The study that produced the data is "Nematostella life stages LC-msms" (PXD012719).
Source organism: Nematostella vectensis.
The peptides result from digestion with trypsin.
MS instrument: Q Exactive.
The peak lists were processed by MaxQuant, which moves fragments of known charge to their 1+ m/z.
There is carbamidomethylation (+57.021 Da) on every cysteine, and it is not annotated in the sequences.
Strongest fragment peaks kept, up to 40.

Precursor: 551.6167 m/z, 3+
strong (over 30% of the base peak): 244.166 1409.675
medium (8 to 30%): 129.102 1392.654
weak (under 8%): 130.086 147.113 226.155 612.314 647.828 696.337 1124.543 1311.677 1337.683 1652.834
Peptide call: QRPREEQAEVADPK
Reliability: 90%
Also possible: nothing close
Formula: C68H113N23O25 | Precursor mass error: +0.3 ppm | Intensity explained: 97% | Bonds covered: 5 of 13 | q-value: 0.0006 | Precursor neutral mass: 1651.828 Da | Order not fixed by the main ion series: Q1-E9
Peak labels: y1-H2O = 129.102; y1-NH3 = 130.086; y1 = 147.113; y2-H2O = 226.155; y2 = 244.166; b10 2+ = 612.314; b11 2+ = 647.828; b12-H2O 2+ = 696.337; b9 = 1124.543; b12-NH3 = 1392.654; b12 = 1409.675; precursor = 1652.834